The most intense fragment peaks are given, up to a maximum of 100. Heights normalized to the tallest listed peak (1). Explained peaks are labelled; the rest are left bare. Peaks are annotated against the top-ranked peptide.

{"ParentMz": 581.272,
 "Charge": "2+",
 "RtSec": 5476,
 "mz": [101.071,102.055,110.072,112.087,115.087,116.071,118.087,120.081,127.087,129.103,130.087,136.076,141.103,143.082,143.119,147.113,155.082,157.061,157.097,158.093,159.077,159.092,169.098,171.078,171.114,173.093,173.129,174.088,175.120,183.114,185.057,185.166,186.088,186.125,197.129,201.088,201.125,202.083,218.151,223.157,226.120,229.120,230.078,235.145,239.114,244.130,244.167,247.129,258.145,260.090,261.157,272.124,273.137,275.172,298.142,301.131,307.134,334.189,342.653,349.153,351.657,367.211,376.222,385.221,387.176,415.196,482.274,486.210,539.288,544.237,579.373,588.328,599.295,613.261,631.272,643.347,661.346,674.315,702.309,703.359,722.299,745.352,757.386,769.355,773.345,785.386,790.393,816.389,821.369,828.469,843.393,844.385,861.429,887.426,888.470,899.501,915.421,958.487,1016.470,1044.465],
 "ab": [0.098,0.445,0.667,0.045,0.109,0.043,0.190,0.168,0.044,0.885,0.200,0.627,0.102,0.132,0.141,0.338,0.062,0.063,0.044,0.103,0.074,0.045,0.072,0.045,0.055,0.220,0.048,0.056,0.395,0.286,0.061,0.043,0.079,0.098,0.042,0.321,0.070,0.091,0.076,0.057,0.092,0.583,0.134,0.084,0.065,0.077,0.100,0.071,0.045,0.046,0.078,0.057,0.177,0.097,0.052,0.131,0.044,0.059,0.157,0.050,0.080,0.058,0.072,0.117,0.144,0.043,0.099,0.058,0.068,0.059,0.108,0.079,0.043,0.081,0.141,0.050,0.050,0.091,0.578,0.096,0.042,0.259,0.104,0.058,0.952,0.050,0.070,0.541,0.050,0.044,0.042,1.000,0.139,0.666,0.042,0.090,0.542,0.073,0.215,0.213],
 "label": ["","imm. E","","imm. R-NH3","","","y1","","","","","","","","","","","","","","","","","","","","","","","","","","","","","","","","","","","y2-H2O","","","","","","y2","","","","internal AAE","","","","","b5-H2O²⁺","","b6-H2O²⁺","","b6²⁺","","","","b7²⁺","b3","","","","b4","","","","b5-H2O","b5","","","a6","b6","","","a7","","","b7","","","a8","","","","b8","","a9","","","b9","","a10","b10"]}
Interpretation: REEESAAAAEV
Certainty: 99%
PTMs: none
Elemental formula: C46H76N14O21
Calculated mass: 1160.5309 Da
Backbone bonds with an ion: 8 of 10
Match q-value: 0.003
Precursor neutral mass: 1160.529 Da
Cleavage: one end was not made by the enzyme
Residues whose order the peaks leave open: R1-E3

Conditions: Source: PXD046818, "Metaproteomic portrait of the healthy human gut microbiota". Experimental condition: organism: human gut metagenome; material: feces; clinical group: healthy. Enzymatic digestion was performed using trypsin. Note that the data were acquired on orbitrap with HCD fragmentation.